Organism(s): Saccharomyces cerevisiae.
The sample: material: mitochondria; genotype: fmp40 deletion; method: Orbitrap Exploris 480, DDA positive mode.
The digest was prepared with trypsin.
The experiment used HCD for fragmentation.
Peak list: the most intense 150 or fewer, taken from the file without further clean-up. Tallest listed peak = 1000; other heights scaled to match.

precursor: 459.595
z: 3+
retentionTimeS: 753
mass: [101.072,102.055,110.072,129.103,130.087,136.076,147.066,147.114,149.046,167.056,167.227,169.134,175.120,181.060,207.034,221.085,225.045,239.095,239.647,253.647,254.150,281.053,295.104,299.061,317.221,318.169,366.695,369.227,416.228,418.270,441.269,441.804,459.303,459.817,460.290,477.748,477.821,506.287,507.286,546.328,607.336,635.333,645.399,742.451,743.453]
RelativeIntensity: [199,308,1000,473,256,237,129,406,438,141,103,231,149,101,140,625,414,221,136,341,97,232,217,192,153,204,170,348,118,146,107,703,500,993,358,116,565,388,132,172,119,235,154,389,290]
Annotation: 101.072 (Q immonium), 102.055 (E immonium), 110.072 (H immonium), 129.103 (y1-H2O), 130.087 (y1-NH3), 147.114 (y1), 253.647 (b4^2), 254.150 (b4^2 isotope), 317.221 (y3), 318.169 (b5^2), 366.695 (b6^2), 369.227 (b3), 416.228 (b7^2), 418.270 (y4), 506.287 (b4), 507.286 (b4 isotope), 546.328 (y5), 607.336 (a5), 635.333 (b5), 645.399 (y6), 742.451 (y7), 743.453 (y7 isotope)
Proposed peptide: [Delta:H(2)C(2)]-RSVHEPVQTGLK (0.80); or other (0.20)
Observed mass: 1375.763 Da